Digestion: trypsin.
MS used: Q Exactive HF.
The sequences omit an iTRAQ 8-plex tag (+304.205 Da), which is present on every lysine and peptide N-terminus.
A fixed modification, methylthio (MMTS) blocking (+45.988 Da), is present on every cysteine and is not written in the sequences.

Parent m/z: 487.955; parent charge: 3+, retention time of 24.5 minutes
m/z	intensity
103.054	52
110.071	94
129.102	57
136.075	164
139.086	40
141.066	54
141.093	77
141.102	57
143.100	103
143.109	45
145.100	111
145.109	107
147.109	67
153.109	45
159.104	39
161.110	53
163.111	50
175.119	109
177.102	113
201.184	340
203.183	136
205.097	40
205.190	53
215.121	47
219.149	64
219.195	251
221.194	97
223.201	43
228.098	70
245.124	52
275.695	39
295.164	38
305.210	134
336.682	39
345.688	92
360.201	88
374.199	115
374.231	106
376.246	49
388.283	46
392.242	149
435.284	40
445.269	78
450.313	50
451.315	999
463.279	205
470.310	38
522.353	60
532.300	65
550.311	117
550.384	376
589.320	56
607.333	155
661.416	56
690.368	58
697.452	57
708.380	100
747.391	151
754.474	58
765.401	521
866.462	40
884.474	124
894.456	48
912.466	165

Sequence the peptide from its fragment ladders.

From precursor m/z 487.955 and charge 3+, the neutral mass comes to 1460.843 Da.

Starting from water plus a proton (19.018), the y series reads from the C-terminus:
y1 451.315: +432.297 = K(+304.21)
y2 550.384: +99.069 = V
y3 697.452: +147.068 = F
y4 754.474: +57.022 = G
Last y -> MH+ (whole peptide): 707.38 = a stretch that the mass alone does not identify

Series: b; read from: N-terminus; start: a proton (1.007):
b1 392.242: +391.235 = S with the terminal +304.21
b2 463.279: +71.037 = A
b3 550.311: +87.032 = S
b4 607.333: +57.022 = G
b5 708.380: +101.047 = T
b6 765.401: +57.021 = G
b7 912.466: +147.065 = F
Last b -> MH+ - H2O (whole peptide): 531.37 = a gap that may be K(+304.21) + V (this step gives no order)

It matches SASGTGFVK, which is 1460.845 Da by calculation.

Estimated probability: 99%
Ions assigned: int(GF-CO) = 177.102, int(GF) = 205.097, y(2)^2 = 275.695, tag ion = 305.210, b(1) = 392.242, a(2) = 435.284, b(2)-H2O = 445.269, y(1) = 451.315, b(2) = 463.279, b(3)-H2O = 532.300, b(3) = 550.311, y(2) = 550.384, b(4)-H2O = 589.320, b(4) = 607.333, b(5)-H2O = 690.368, y(3) = 697.452, b(5) = 708.380, b(6)-H2O = 747.391, y(4) = 754.474, b(6) = 765.401, a(7) = 884.474, b(7)-H2O = 894.456, b(7) = 912.466